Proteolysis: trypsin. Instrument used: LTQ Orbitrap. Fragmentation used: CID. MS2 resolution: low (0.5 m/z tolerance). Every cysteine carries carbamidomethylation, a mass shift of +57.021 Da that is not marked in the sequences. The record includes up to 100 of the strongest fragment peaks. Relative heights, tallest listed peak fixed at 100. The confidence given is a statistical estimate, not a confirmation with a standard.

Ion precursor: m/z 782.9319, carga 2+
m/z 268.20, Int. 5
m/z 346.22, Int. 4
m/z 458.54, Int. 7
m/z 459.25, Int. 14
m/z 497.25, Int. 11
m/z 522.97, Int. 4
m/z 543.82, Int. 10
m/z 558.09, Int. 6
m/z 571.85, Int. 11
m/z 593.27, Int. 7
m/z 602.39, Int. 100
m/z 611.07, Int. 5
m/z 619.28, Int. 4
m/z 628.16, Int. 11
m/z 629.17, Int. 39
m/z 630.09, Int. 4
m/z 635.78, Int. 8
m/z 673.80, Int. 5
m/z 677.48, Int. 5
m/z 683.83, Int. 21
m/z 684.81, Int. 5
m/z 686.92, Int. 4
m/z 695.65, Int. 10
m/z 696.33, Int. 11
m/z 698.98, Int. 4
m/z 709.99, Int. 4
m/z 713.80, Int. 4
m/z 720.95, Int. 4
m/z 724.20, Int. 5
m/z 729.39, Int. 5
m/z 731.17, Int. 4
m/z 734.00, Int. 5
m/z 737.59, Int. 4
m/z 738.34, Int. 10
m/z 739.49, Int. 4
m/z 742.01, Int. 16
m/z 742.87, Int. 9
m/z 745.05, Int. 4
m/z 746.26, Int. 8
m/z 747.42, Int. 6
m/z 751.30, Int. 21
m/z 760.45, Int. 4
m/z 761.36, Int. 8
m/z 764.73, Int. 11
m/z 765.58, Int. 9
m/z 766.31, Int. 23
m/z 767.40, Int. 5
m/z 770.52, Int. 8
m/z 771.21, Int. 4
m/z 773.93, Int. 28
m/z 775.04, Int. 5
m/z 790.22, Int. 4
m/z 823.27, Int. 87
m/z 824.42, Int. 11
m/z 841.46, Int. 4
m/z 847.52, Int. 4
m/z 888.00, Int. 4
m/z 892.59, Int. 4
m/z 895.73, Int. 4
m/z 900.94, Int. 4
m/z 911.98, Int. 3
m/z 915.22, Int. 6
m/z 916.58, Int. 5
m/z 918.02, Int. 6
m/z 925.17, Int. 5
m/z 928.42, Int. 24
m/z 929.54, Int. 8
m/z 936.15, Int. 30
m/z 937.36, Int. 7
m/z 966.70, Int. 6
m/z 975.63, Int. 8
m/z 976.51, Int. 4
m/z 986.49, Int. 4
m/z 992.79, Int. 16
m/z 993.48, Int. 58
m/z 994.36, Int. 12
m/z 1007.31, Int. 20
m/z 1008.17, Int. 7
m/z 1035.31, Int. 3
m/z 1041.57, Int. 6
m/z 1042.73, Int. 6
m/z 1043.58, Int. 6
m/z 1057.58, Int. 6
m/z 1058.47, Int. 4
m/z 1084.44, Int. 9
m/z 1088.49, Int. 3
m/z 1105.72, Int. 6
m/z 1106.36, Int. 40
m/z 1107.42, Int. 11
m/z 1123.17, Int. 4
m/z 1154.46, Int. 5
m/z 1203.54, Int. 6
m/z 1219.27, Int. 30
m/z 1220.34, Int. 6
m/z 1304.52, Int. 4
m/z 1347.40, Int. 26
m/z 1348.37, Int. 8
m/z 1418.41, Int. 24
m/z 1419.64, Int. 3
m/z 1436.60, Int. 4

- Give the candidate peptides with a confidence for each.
  (-17.03)-QSYPLGLGHAVLQAK
ID confidence: confident

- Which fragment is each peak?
  459.25 y4
497.25 y10(2+)
558.09 y5
571.85 b5
602.39 y12(2+)
629.17 y6 or b6
683.83 y13(2+)
724.20 b7-H2O
742.01 b7
742.87 b7 M+1
766.31 y7
767.40 y7 M+1
771.21 a8
773.93 precursor-H2O(2+)
823.27 y8
824.42 y8 M+1
936.15 y9 or b9
993.48 y10
994.36 y10 M+1
1007.31 b10
1008.17 b10 M+1
1106.36 y11 or b11
1203.54 y12
1219.27 b12
1220.34 b12 M+1
1347.40 b13
1348.37 b13 M+1
1418.41 b14
1436.60 y14-NH3

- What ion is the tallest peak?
  The ion y12(2+) accounts for m/z 602.39: the last 12 residues (PLGLGHAVLQAK), charge 2+.

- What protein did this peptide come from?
  UTP--glucose-1-phosphate uridylyltransferase (C8U37_106133, A0A2T5IMF1), residues 103 to 117.